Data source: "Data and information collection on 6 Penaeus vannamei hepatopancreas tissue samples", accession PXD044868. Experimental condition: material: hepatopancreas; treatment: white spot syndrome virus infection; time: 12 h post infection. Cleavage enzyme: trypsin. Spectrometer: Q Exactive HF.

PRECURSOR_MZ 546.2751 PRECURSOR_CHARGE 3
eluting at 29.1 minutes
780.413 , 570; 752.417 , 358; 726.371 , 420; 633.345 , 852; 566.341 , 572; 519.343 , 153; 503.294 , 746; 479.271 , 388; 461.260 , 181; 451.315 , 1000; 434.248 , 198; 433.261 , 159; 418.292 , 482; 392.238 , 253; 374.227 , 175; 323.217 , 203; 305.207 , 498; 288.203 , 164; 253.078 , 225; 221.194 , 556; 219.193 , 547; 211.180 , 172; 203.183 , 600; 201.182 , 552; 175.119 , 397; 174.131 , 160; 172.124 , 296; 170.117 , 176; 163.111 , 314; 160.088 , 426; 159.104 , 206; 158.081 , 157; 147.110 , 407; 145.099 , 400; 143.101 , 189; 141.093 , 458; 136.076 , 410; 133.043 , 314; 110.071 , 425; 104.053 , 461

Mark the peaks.
| m/z | ion |
|---|---|
| 451.32 | y1 |
| 566.34 | y2 |
| 726.37 | y3 |
| 392.24 | b1 |
| 479.27 | b2 |
| 633.35 | b4 |
| 780.41 | b5 |
| 461.26 | b2-H2O |
| 752.42 | a5 |
| 104.05 | Imm-M |
| 133.04 | Imm-C(cam) |
| 305.21 | whole tag |

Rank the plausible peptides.
(+304.21)-SSPGFMC(+57.02)DK(+304.21) (fairly confident)